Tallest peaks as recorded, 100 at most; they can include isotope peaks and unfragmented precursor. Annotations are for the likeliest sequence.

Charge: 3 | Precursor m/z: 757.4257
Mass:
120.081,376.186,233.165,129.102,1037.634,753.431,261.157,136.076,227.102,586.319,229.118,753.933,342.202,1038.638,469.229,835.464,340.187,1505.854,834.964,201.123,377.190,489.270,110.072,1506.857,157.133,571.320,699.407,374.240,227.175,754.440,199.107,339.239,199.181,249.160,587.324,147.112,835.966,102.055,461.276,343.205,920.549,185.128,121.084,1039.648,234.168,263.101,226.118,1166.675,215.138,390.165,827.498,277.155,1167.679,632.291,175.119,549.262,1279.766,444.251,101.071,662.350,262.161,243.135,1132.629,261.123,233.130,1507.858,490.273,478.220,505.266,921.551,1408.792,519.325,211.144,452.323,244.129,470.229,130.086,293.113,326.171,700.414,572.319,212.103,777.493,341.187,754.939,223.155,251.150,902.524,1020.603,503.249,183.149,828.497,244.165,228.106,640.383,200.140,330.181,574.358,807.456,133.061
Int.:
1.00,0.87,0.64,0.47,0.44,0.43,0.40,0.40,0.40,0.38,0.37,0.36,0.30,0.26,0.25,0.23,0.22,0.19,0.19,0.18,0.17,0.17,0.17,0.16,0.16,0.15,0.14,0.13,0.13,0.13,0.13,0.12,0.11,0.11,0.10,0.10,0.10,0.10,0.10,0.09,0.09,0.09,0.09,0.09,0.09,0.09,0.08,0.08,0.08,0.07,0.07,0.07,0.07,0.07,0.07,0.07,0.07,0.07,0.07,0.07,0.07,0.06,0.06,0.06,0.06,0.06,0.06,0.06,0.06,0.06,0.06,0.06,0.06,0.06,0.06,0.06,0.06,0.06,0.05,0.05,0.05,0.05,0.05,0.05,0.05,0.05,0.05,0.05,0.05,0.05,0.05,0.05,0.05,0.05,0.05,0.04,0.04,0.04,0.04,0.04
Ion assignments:
147.11 → y1+ +K
374.24 → y3+ +IN
586.32 → y5+ +PD
699.41 → y6+ +L
827.50 → y7+ +K
1037.63 → y9+ +PL
519.33 → y9++
1166.68 → y10+ +E
1279.77 → y11+ +L
640.38 → y11++
1408.79 → y12+ +E
1505.85 → y13+ +P
753.43 → y13++
834.96 → y14++ +Y
261.16 → b2+ +LF
376.19 → b3+ +D
489.27 → b4+ +L
129.10 → y1-H2O+
130.09 → y1-NH3+
244.13 → y2-NH3+
1020.60 → y9-NH3+
233.17 → a2+
461.28 → a4+
183.15 → int. PL-CO
199.11 → int. PE-CO
199.18 → int. LL-CO
201.12 → int. DL-CO
211.14 → int. PL
215.14 → int. EL-CO
227.10 → int. PE
227.18 → int. LL
229.12 → int. DL
233.13 → int. YP-CO
243.14 → int. EL
249.16 → int. LY-CO
261.12 → int. YP
263.10 → int. FD
277.16 → int. LY
326.17 → int. LPD
339.24 → int. PLK
340.19 → int. PEL
342.20 → int. DLL
390.17 → int. YPE
452.32 → int. PLKL
469.23 → int. PELE
503.25 → int. LYPE
505.27 → int. DLLY
102.06 → immonium E
120.08 → immonium F
136.08 → immonium Y
121.08 → immonium F iso1
228.11 → int. PE iso1
234.17 → a2+ iso1
262.16 → b2+ iso1
341.19 → int. PEL iso1
343.21 → int. DLL iso1
377.19 → b3+ iso1
470.23 → int. PELE iso1
490.27 → b4+ iso1
587.32 → y5+ iso1
700.41 → y6+ iso1
753.93 → y13++ iso1
754.44 → y13++ iso2
754.94 → y13++ iso3
828.50 → y7+ iso1
835.46 → y14++ iso1
835.97 → y14++ iso2
1038.64 → y9+ iso1
1039.65 → y9+ iso2
1167.68 → y10+ iso1
1506.86 → y13+ iso1
1507.86 → y13+ iso2
Best hit: LFDLLYPELEPLKLPDINK
Reliability: confident
Mods: none; Molecular formula: C109H172N22O30; Explained intensity: 86%; Bond coverage: 14 of 18; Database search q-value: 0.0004; Species: Drosophila melanogaster; Order not fixed by the main ion series: L1-F2, P11-L12, P15-D16, I17-N18

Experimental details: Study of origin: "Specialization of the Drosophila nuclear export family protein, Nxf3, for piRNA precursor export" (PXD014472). In terms of species, the sample is from Drosophila melanogaster. The sample: strain: w1118; material: ovary; genotype: wild type (control); time: 3-5 days old; treatment: Nxf3 immunoprecipitation; extract: anti-Nxf3 immunoprecipitate, on-bead trypsin digest. Proteolysis was carried out with trypsin. MS2 spectra: HCD, acquired on Q Exactive HF.